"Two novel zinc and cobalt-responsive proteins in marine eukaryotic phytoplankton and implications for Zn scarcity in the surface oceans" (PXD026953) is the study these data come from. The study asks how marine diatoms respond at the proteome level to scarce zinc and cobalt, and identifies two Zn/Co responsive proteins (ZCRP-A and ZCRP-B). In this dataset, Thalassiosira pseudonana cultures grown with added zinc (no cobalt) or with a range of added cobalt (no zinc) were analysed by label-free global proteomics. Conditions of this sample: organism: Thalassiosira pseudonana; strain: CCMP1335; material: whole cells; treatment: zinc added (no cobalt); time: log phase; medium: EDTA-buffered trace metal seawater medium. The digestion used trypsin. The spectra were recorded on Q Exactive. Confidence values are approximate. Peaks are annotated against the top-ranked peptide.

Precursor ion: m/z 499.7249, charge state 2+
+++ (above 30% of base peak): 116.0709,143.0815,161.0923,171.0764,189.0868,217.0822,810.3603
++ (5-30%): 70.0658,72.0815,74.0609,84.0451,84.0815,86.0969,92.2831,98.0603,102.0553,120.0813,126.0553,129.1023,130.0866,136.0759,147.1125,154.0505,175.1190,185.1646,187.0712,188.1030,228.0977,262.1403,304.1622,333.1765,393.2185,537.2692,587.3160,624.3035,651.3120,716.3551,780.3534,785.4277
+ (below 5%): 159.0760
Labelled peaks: 147.11 y1; 262.14 y2; 333.18 y3; 537.27 y5; 624.30 y6; 810.36 y8; 189.09 b2; 129.10 y1-H2O; 130.09 y1-NH3; 171.08 b2-H2O; 228.10 b3-H2O; 161.09 a2; 159.08 TG internal; 187.07 GE internal; 217.08 ES internal; 74.06 imm T; 84.05 imm E-H2O; 84.08 imm K-NH3; 102.06 imm E; 120.08 imm F
Possible sequences:
  STGESGFADK (99%)
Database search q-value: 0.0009
Residues whose order the peaks leave open: S1-T2, G3-E4, G6-F7